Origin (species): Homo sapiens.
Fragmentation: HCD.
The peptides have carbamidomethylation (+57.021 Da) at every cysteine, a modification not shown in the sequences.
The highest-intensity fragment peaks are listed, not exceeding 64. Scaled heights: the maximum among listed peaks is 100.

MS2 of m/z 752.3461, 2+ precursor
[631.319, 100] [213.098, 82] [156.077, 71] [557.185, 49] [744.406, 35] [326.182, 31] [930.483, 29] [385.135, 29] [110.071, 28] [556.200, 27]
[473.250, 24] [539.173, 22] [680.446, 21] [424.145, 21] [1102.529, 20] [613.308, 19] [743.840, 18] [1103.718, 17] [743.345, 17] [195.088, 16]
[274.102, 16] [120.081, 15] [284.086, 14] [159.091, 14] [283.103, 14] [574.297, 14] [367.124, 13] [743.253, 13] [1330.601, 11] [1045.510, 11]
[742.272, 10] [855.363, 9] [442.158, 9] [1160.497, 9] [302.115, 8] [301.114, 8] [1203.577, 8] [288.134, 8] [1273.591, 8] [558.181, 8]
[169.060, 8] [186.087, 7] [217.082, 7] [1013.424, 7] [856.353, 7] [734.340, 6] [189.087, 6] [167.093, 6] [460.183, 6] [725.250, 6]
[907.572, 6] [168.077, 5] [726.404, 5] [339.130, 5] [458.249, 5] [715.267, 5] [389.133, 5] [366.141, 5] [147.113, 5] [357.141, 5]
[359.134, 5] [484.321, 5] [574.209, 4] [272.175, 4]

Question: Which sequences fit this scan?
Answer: QGDTGDWIGTFLGH
P(correct): 99%
Close rivals: nothing close

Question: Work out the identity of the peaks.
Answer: imm. H at 110.071; imm. F at 120.081; y1 at 156.077; imm. W at 159.091; b2-H2O at 168.077; b2-NH3 at 169.060; b2 at 186.087; internal-DT-CO at 189.087; y2-H2O at 195.088; y2 at 213.098; internal-DT at 217.082; internal-GDT at 274.102; b3-H2O at 283.103; b3-NH3 at 284.086; b3 at 301.114; internal-DW at 302.115; y3 at 326.182; internal-GDW at 359.134; b4-NH3 at 385.135; internal-DTGD at 389.133; b5-NH3 at 442.158; internal-TGDW at 460.183; y4 at 473.250; b6-H2O at 556.200; b6-NH3 at 557.185; b6 at 574.209; y5 at 574.297; y6-H2O at 613.308; y6 at 631.319; b7-H2O at 742.272; parent-H2O(2+) at 743.345; parent-NH3(2+) at 743.840; y7 at 744.406; b8-H2O at 855.363; b8-NH3 at 856.353; y8 at 930.483; b10-H2O at 1013.424; y9 at 1045.510; y10 at 1102.529; b11-H2O at 1160.497; y11 at 1203.577; b12-H2O at 1273.591; b13-H2O at 1330.601

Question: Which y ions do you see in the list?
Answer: y1, y2, y3, y4, y5, y6, y7, y8, y9, y10 and y11.

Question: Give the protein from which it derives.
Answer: Serine-threonine kinase receptor-associated protein (STRAP, Q9Y3F4), residues 45 to 58.

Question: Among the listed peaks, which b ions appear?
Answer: b2, b3 and b6.

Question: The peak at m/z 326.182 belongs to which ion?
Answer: m/z 326.182 is assigned as y3, that is, the last 3 residues (LGH), charge 1+.